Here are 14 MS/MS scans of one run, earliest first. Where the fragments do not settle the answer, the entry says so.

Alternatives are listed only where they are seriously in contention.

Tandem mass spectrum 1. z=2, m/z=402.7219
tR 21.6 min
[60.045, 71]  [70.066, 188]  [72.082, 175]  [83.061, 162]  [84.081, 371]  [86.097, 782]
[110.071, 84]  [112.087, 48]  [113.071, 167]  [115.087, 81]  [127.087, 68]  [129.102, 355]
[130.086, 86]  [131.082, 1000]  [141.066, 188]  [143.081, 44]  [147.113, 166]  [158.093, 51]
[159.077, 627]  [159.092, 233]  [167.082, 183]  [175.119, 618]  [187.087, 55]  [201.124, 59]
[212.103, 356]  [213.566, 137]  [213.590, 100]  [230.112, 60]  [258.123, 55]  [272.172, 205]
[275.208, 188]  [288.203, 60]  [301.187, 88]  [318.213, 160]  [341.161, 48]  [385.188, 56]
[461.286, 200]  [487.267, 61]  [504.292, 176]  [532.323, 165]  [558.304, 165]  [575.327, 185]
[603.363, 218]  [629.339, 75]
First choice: ASAAWK[+43.0058]K
Assignment confidence: strong
Other contenders: n/a
Explained intensity: 53%
Organism: Dreissena polymorpha
Observed mass: 803.429 Da
Fragment ions: 131.082 -> a2 | 159.077 -> b2 | 84.081 -> imm K-17 | 212.103 -> b3-18 | 129.102 -> y1-18 | 159.092 -> imm W | 141.066 -> b2-18 | 575.327 -> y4 | 504.292 -> y3 | 147.113 -> y1 | 558.304 -> y4-17 | 318.213 -> y2 | 301.187 -> y2-17 | 130.086 -> y1-17 | 115.087 -> int. AA-28 | 629.339 -> y5-17 | 60.045 -> imm S | 487.267 -> y3-17 | 230.112 -> b3 | 258.123 -> int. AW | 143.081 -> int. AA

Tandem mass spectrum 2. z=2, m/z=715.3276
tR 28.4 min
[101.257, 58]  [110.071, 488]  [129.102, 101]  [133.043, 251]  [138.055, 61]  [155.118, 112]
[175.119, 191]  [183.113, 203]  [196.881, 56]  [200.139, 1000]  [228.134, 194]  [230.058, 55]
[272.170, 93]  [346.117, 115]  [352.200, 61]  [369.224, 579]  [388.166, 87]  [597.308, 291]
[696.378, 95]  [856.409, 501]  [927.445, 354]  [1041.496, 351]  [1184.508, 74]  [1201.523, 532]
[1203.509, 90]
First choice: NIC[+57.0215]NAC[+57.0215]VNNPPR as its M+1 isotope
Assignment confidence: very strong
Other contenders: n/a
Explained intensity: 78%
Observed mass: 1428.641 Da (M+1 peak)
Fragment ions: 200.139 -> a2 | 369.224 -> y3 | 1201.523 -> y10 | 856.409 -> y7 | 927.445 -> y8 | 1041.496 -> y9 | 597.308 -> y5 | 133.043 -> imm C(cam) | 228.134 -> b2 | 175.119 -> y1 | 346.117 -> int. C[+57.0215]NA | 696.378 -> y6 | 272.170 -> y2 | 388.166 -> b3 | 352.200 -> y3-17

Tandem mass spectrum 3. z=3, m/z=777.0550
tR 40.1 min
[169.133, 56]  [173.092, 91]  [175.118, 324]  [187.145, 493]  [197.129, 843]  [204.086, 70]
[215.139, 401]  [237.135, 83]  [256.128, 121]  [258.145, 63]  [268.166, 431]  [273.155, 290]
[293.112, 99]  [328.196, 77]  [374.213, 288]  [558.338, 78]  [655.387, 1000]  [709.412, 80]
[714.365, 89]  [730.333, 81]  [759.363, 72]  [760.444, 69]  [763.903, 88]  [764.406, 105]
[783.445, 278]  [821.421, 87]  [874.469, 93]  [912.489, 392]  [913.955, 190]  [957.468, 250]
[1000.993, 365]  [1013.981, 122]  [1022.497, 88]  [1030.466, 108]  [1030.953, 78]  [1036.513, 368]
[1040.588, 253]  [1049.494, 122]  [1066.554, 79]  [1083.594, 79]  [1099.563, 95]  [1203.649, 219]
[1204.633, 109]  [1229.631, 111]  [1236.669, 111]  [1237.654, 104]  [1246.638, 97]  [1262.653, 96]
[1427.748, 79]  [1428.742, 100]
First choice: not identified
Observed mass: 2328.143 Da

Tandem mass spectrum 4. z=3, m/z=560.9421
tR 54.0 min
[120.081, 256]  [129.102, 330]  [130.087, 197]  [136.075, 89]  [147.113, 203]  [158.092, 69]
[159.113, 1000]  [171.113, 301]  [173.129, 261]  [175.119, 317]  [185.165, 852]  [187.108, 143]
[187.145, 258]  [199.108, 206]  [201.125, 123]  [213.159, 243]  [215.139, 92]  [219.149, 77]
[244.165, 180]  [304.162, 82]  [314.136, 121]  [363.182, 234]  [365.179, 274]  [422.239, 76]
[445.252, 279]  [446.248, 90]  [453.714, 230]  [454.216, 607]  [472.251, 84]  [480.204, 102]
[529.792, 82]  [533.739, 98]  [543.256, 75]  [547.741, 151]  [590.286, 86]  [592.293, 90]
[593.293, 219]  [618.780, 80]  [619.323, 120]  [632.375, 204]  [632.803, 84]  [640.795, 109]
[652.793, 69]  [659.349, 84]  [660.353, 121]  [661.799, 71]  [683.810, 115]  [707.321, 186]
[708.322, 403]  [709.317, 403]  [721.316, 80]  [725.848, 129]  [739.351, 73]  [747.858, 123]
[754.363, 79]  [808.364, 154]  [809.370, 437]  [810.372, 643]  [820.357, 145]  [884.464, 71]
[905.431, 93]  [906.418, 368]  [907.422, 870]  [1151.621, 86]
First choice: SVTLLGENNQITPEK with a calcium ion in place of two protons (+37.947 Da) (unlocalised)
Assignment confidence: weak
Other contenders: n/a
Observed mass: 1679.804 Da
Fragment ions: 159.113 -> a2 | 129.102 -> y1-18 | 147.113 -> y1 | 130.087 -> y1-17 | 187.108 -> b2 | 747.858 -> y13(2+) | 640.795 -> y11(2+) | 739.351 -> y13-17(2+)

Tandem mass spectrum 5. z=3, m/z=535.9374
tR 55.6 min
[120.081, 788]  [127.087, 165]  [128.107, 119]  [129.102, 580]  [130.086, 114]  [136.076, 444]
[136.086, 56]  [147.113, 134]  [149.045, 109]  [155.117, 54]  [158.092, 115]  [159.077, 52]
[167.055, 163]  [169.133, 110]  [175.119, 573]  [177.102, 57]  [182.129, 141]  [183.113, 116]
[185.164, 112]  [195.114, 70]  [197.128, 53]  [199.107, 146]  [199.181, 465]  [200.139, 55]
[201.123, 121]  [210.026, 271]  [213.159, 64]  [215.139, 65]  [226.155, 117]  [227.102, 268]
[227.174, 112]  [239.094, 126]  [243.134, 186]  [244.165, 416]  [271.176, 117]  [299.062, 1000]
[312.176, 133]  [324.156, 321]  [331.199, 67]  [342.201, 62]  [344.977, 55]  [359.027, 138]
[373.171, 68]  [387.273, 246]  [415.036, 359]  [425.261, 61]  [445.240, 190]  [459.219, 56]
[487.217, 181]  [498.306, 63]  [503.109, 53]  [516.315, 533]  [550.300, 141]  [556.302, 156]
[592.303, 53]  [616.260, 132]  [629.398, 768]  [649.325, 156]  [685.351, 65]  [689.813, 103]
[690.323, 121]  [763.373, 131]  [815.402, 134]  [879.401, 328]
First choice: LLPPEYENGFNSPK as its M+1 isotope
Assignment confidence: very strong
Other contenders: n/a
Explained intensity: 36%
Observed mass: 1604.790 Da (M+1 peak)
Fragment ions: 120.081 -> imm F | 129.102 -> y1-18 | 199.181 -> a2 | 136.076 -> imm Y | 244.165 -> y2 | 324.156 -> int. PPE | 445.240 -> y4 | 487.217 -> int. PPEY | 649.325 -> y6 | 147.113 -> y1 | 616.260 -> int. PPEYE | 763.373 -> y7 | 226.155 -> y2-18 | 130.086 -> y1-17 | 227.174 -> b2 | 689.813 -> y12(2+) | 331.199 -> y3 | 592.303 -> y5

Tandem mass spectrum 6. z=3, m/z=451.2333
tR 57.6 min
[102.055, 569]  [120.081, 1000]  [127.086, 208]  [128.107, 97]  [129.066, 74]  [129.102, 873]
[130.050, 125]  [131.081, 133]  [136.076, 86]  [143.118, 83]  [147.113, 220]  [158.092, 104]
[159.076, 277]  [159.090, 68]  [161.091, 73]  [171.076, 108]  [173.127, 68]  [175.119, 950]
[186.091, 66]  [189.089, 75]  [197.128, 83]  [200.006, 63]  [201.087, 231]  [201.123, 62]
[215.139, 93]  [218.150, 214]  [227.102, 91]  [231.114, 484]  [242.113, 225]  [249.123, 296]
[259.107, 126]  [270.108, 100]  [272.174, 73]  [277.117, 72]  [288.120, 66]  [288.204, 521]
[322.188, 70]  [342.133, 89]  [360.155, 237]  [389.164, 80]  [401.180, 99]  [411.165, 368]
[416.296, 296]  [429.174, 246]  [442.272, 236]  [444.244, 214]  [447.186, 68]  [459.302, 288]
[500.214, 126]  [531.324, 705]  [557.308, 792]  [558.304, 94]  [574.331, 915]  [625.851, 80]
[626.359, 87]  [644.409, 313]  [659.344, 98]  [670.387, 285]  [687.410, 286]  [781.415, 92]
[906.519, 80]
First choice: EFTSAEIDK[+43.0058]LR
Assignment confidence: strong
Other contenders: n/a
Explained intensity: 55%
Observed mass: 1350.678 Da
Fragment ions: 120.081 -> imm F | 175.119 -> y1 | 574.331 -> y4 | 557.308 -> y4-17 | 102.055 -> a1 | 288.204 -> y2 | 249.123 -> a2 | 459.302 -> y3 | 687.410 -> y5 | 670.387 -> y5-17 | 159.076 -> int. SA | 360.155 -> b3-18 | 442.272 -> y3-17 | 201.087 -> int. AE | 444.244 -> y7(2+) | 131.081 -> int. SA-28 | 259.107 -> b2-18 | 158.092 -> y1-17 | 270.108 -> int. SAE-18 | 389.164 -> int. TSAE | 277.117 -> b2 | 447.186 -> b4-18 | 288.120 -> int. SAE

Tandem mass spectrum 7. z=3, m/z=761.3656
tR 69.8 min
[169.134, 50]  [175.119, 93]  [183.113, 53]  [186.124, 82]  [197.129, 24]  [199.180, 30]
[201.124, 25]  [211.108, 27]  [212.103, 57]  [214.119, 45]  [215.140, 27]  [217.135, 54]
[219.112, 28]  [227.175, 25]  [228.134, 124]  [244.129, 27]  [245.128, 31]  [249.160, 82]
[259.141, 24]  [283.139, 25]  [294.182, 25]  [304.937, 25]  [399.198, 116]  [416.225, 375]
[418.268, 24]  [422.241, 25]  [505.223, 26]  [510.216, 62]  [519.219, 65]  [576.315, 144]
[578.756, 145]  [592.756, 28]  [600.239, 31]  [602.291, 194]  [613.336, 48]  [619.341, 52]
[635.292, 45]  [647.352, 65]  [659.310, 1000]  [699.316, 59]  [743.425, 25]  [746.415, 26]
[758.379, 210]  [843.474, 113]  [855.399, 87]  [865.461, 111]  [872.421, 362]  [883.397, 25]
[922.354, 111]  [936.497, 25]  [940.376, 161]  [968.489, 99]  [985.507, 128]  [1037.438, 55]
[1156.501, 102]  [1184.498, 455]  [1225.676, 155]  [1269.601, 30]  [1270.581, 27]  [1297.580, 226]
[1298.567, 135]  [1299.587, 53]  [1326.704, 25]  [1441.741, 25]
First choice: FADEHVN[-17.0265]GSPFLLNVGGEPSGR
Assignment confidence: moderate
Other contenders: n/a
Observed mass: 2281.075 Da
Fragment ions: 659.310 -> y7 | 1184.498 -> b11 | 416.225 -> y4 | 872.421 -> y9 | 1297.580 -> b12 | 758.379 -> y8 | 602.291 -> y6 | 940.376 -> b9 | 985.507 -> y10 | 228.134 -> int. LN | 399.198 -> y4-17 | 1156.501 -> a11 | 968.489 -> y10-17 | 175.119 -> y1 | 855.399 -> y9-17 | 186.124 -> int. NV-28 | 519.219 -> b10(2+) | 510.216 -> b10-18(2+) | 699.316 -> b6 | 1037.438 -> b10 | 217.135 -> int. PF-28 | 214.119 -> int. NV | 245.128 -> int. PF | 600.239 -> b5 | 199.180 -> int. LL-28 | 592.756 -> b11(2+) | 219.112 -> b2 | 227.175 -> int. LL

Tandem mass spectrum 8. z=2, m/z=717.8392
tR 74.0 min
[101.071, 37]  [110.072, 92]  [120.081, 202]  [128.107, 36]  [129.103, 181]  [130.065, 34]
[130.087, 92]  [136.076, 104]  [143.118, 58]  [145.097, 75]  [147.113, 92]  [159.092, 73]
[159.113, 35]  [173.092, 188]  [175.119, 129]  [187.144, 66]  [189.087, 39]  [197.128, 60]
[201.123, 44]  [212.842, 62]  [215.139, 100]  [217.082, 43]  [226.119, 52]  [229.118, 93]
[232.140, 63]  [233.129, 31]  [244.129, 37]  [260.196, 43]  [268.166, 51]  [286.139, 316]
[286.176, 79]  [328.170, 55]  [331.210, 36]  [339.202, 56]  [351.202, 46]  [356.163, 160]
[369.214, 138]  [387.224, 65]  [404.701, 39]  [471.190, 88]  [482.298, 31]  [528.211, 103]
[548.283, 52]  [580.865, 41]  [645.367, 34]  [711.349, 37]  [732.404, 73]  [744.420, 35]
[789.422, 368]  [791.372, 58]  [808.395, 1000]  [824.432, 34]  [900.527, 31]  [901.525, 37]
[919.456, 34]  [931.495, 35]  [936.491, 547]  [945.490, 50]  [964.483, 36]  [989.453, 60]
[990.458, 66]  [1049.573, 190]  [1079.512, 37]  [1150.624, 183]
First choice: C[+39.9949]VIDGVPYTGNTR
Assignment confidence: moderate
Other contenders: n/a
Observed mass: 1433.664 Da
Fragment ions: 808.395 -> y7 | 286.139 -> int. IDG | 356.163 -> b3 | 175.119 -> y1 | 136.076 -> imm Y | 528.211 -> b5 | 471.190 -> b4 | 791.372 -> y7-17 | 328.170 -> a3 | 548.283 -> y5 | 404.701 -> y7(2+) | 1079.512 -> y10 | 964.483 -> y9

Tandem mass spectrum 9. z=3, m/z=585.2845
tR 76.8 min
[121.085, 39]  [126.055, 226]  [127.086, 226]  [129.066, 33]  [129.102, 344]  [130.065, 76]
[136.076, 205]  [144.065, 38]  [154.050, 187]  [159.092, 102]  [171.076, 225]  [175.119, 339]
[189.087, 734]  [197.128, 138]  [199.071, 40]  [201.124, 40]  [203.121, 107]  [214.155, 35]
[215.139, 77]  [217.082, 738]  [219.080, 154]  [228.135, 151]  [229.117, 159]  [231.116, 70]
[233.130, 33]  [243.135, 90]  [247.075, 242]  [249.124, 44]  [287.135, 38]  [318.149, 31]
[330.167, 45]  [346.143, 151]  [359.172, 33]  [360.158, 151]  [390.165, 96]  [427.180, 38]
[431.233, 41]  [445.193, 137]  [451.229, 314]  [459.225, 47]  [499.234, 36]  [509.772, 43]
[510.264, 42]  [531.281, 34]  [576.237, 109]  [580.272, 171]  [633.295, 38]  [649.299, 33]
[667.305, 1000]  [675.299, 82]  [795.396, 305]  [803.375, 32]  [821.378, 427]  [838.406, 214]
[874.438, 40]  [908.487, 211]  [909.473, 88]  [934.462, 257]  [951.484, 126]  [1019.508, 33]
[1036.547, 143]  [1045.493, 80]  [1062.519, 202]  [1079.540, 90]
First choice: SEIDMVQIK[+43.0058]SEFER
Assignment confidence: strong
Other contenders: n/a
Explained intensity: 67%
Organism: Dreissena polymorpha
Observed mass: 1752.832 Da
Fragment ions: 667.305 -> y5 | 217.082 -> b2 | 189.087 -> a2 | 821.378 -> y6-17 | 175.119 -> y1 | 451.229 -> y3 | 934.462 -> y7-17 | 247.075 -> int. DM | 838.406 -> y6 | 1062.519 -> y8-17 | 580.272 -> y4 | 229.117 -> int. ID | 219.080 -> int. DM-28 | 360.158 -> int. IDM | 228.135 -> int. VQ | 346.143 -> int. DMV | 445.193 -> b4 | 951.484 -> y7 | 576.237 -> b5 | 203.121 -> int. MV-28 | 1079.540 -> y8 | 243.135 -> int. EI | 675.299 -> b6 | 215.139 -> int. EI-28 | 231.116 -> int. MV | 459.225 -> int. IDMV | 330.167 -> b3 | 201.124 -> int. ID-28 | 199.071 -> b2-18 | 427.180 -> b4-18 | 287.135 -> y2-17 | 531.281 -> y8-18(2+) | 359.172 -> int. MVQ | 649.299 -> y5-18

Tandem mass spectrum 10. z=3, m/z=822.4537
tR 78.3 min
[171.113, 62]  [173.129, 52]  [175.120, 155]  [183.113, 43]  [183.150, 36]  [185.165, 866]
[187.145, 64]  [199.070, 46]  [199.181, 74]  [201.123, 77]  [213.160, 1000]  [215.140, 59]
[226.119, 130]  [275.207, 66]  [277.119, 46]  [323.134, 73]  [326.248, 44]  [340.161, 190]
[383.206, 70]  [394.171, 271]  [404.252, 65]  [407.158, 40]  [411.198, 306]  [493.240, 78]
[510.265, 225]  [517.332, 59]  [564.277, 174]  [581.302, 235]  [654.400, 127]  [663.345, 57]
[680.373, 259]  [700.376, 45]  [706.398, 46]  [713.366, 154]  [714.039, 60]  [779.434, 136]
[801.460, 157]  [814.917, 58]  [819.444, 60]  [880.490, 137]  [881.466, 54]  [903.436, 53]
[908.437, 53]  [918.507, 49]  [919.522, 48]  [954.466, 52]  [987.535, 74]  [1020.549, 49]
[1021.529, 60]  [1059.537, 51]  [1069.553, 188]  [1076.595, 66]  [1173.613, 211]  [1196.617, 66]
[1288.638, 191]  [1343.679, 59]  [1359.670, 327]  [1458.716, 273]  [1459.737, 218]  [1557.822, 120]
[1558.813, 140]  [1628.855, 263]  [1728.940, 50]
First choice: VIIPGANAVAVVADGEWFHLEKK as its M+2 isotope
Assignment confidence: very strong
Other contenders: n/a
Explained intensity: 60%
Organism: Dreissena polymorpha
Observed mass: 2464.339 Da (M+2 peak)
Fragment ions: 213.160 -> b2 | 185.165 -> a2 | 1359.670 -> y11 | 411.198 -> int. PGANA | 1458.716 -> y12 | 1628.855 -> y14 | 510.265 -> int. PGANAV | 1173.613 -> y9 | 1288.638 -> y10 | 340.161 -> int. PGAN | 1069.553 -> y20(2+) | 801.460 -> y6 | 1558.813 -> y13 isotope | 226.119 -> int. PGA | 654.400 -> y5 | 1557.822 -> y13 | 987.535 -> y7 | 275.207 -> y2 | 404.252 -> y3 | 171.113 -> int. AV | 1021.529 -> b20-18(2+) | 517.332 -> y4 | 814.917 -> y14(2+) | 326.248 -> b3

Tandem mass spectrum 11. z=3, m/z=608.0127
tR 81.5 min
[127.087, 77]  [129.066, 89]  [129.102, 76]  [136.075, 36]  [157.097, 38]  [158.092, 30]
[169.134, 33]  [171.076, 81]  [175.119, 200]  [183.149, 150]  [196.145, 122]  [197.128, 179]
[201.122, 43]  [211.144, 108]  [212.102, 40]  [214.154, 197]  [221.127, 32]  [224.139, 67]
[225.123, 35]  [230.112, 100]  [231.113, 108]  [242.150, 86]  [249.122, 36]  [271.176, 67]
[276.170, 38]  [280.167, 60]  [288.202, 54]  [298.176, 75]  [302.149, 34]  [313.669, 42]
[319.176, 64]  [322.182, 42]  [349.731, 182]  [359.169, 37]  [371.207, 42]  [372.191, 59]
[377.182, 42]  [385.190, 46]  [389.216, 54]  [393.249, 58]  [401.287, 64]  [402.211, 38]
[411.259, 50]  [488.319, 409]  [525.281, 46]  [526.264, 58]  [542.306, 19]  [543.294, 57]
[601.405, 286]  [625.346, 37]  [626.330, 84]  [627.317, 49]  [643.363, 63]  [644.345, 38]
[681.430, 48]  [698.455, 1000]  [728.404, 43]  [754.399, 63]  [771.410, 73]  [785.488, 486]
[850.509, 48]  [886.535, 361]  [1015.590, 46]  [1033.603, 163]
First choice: QIFK[+43.0058]TQFTSPLSLIR
Assignment confidence: strong
Other contenders: n/a
Explained intensity: 78%
Organism: Dreissena polymorpha
Observed mass: 1821.016 Da
Fragment ions: 698.455 -> y6 | 785.488 -> y7 | 488.319 -> y4 | 886.535 -> y8 | 601.405 -> y5 | 175.119 -> y1 | 214.154 -> a2 | 349.731 -> y6(2+) | 1033.603 -> y9 | 183.149 -> int. PL-28 | 231.113 -> int. FT-18 | 211.144 -> int. PL | 230.112 -> int. TQ | 242.150 -> b2 | 298.176 -> int. SPL | 771.410 -> b6-18 | 271.176 -> y2-17 | 224.139 -> b2-18 | 319.176 -> int. FK[+43.0058] | 401.287 -> y3 | 280.167 -> int. SPL-18 | 372.191 -> b3-17 | 393.249 -> y7(2+) | 543.294 -> b4-17 | 389.216 -> b3 | 288.202 -> y2 | 411.259 -> int. PLSL | 681.430 -> y6-17 | 1015.590 -> y9-18 | 201.122 -> int. LS | 322.182 -> b5-18(2+) | 377.182 -> int. TQF | 371.207 -> b3-18 | 212.102 -> int. TQ-18 | 644.345 -> b5-17 | 359.169 -> int. TQF-18 | 249.122 -> int. FT | 225.123 -> b2-17 | 221.127 -> int. FT-28 | 158.092 -> y1-17 | 542.306 -> b4-18

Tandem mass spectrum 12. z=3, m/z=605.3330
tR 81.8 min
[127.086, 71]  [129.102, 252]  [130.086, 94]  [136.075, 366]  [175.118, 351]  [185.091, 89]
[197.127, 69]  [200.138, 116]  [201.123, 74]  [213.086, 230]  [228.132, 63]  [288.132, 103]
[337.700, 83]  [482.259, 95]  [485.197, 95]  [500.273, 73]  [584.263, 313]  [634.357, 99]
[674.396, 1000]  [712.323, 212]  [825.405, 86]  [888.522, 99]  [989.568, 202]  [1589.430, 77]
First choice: DPASNVQITTIPW[+3.9949]IVR
Assignment confidence: strong
Other contenders: n/a
Explained intensity: 71%
Organism: Dreissena polymorpha
Observed mass: 1812.977 Da
Fragment ions: 674.396 -> y5 | 175.118 -> y1 | 584.263 -> b6 | 213.086 -> b2 | 712.323 -> b7 | 989.568 -> y8 | 200.138 -> int. VQ-28 | 288.132 -> int. PW[+3.9949] | 888.522 -> y7 | 485.197 -> b5 | 185.091 -> a2 | 825.405 -> b8 | 337.700 -> y5(2+) | 228.132 -> int. VQ

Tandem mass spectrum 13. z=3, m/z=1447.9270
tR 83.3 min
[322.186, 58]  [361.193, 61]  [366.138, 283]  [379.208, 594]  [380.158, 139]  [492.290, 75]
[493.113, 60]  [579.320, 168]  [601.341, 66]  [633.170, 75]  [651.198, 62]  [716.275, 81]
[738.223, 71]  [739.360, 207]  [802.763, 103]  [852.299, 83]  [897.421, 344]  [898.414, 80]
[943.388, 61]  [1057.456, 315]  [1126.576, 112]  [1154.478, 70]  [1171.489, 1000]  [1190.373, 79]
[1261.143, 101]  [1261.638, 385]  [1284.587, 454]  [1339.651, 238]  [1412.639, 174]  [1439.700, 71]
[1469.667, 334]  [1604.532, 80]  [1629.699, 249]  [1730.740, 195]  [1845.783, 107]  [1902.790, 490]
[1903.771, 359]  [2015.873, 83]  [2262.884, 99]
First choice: C[+57.0215]GC[+57.0215]DGTSYC[+57.0215]EGVEEVIYVSC[+57.0215]IGDTC[+57.0215]GQINC[+57.0215]GTC[+57.0215]SIFGR as its M+1 isotope
Assignment confidence: very strong
Other contenders: n/a
Explained intensity: 70%
Organism: Dreissena polymorpha
Observed mass: 4340.759 Da (M+1 peak)
Fragment ions: 1171.489 -> y10 | 379.208 -> y3 | 1902.790 -> y17 | 1284.587 -> y11 | 897.421 -> y8 | 1469.667 -> y13 | 1057.456 -> y9 | 1629.699 -> y14 | 739.360 -> y6 | 1730.740 -> y15 | 1412.639 -> y12 | 579.320 -> y5 | 1845.783 -> y16 | 2015.873 -> y18 | 1604.532 -> b14 | 1190.373 -> b10 | 633.170 -> b6-18 | 492.290 -> y4 | 738.223 -> b7 | 1154.478 -> y10-17 | 651.198 -> b6 | 943.388 -> y17-17(2+) | 493.113 -> b4

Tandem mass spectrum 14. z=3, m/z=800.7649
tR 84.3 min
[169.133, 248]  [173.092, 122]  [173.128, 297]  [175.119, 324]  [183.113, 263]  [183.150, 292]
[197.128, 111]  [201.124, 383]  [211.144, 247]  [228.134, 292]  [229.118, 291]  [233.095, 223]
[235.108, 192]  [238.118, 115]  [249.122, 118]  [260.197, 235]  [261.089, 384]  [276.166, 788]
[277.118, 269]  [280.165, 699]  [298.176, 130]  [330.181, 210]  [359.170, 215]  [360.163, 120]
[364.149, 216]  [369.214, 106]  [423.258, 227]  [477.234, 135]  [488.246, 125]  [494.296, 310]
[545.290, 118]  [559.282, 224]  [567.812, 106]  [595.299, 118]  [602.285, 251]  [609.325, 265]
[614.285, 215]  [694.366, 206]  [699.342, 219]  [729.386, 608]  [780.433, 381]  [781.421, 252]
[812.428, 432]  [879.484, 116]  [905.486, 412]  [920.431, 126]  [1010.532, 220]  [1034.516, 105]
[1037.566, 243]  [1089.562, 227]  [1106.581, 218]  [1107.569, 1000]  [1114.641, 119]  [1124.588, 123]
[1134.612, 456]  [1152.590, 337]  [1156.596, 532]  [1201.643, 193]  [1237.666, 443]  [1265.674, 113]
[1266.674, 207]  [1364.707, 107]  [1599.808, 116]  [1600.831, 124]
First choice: MEVELPLPVTALPGTATAN[+0.9840]AYIK
Assignment confidence: very strong
Other contenders: n/a
Explained intensity: 33%
Organism: Dreissena polymorpha
Observed mass: 2399.273 Da
Fragment ions: 1107.569 -> y11 | 280.165 -> int. PVT-18 | 812.428 -> b7 | 261.089 -> b2 | 494.296 -> y4 | 609.325 -> y5 | 781.421 -> y7 | 602.285 -> b5 | 260.197 -> y2 | 423.258 -> y3 | 1089.562 -> y11-18 | 233.095 -> a2 | 1010.532 -> y10 | 699.342 -> b6 | 298.176 -> int. PVT | 360.163 -> b3 | 545.290 -> y11-18(2+) | 369.214 -> int. PVTA

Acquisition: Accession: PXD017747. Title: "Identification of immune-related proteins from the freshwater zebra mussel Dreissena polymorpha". Material from Dreissena polymorpha was analysed. The study looks for immune proteins of the zebra mussel Dreissena polymorpha by exposing pooled hemolymph ex vivo for 4 h to the protozoan Cryptosporidium parvum or to RNA poly I:C (a virus mimic), against unexposed controls. Hemocytes and plasma were analysed separately by label-free shotgun proteomics, with five replicates per condition and compartment. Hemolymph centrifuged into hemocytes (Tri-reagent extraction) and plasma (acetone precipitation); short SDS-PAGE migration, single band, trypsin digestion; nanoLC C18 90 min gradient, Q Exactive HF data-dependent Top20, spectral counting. enzyme=trypsin. What were the spectra measured on? Q Exactive HF.